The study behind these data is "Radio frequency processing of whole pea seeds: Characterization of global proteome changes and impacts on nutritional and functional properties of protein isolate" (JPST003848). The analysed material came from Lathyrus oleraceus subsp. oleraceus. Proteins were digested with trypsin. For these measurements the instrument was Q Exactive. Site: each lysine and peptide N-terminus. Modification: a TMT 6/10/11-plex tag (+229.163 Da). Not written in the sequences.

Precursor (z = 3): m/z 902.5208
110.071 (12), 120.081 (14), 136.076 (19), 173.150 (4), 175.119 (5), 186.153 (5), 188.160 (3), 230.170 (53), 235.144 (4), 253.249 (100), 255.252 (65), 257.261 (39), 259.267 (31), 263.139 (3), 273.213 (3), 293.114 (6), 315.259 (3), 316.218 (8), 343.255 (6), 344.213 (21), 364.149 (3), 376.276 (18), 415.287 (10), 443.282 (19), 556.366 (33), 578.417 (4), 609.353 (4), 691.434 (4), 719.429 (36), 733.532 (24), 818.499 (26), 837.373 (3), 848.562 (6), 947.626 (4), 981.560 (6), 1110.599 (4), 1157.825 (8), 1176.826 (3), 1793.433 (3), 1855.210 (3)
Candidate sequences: {"NVLYVYEAETFSLVDKK": 0.99}
PTMs: only the fixed ones
Formula: C118[13C]12H204N23[15N]3O35
Precursor error: +4.1 ppm
Backbone bonds with an ion: 11 of 16
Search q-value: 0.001
Measured neutral mass: 2704.541 Da
Matched peaks:
* 120.081 = imm(F)
* 136.076 = imm(Y)
* 230.170 = cleaved tag
* 316.218 = a1
* 344.213 = b1
* 364.149 = YEA internal
* 376.276 = y1
* 415.287 = a2
* 443.282 = b2
* 556.366 = b3
* 691.434 = a4
* 719.429 = b4
* 733.532 = y2
* 818.499 = b5
* 848.562 = y3
* 947.626 = y4
* 981.560 = b6
* 1110.599 = b7